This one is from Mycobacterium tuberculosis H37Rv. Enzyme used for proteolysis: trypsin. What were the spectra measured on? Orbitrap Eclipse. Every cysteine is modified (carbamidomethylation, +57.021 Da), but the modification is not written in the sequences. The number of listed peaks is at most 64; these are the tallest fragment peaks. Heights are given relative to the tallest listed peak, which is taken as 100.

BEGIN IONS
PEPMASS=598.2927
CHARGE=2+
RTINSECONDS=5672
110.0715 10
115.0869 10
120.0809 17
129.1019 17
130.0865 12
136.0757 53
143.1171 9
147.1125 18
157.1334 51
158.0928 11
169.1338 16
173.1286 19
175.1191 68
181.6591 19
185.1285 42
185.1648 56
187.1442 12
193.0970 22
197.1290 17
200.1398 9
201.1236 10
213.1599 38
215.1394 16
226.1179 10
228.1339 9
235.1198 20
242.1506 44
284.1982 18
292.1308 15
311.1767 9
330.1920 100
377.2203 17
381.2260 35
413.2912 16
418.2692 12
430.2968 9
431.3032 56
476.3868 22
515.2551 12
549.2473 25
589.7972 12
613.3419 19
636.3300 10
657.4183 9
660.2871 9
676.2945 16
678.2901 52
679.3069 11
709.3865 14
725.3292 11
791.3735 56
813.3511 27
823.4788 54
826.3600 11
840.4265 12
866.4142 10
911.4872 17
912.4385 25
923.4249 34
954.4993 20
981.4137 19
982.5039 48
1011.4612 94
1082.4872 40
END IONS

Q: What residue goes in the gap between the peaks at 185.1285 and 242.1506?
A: The gap is 57.0221, which matches glycine (G), residue mass 57.0215.

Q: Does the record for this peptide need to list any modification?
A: None to report.

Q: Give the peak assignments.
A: {"y1 +R": 175.1191, "y4 +QMD": 549.2473, "y5 +E": 678.2901, "y6 +L": 791.3735, "y8 +GY": 1011.4612, "y9 +A": 1082.4872, "b2 +LA": 185.1285, "b3 +G": 242.1506, "y1-NH3": 158.0928, "a2": 157.1334, "int. AGY": 292.1308, "imm Y": 136.0757}

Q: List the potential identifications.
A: LAGYLEQMDR
Conf.: near certain, 99%
Further peaks fit a co-eluting peptide: VLAAMYQGTIK (2+), giving y1 147.1125, b2 213.1599, b3 284.1982, y4 418.2692, y6 709.3865, y7 840.4265, y9 982.5039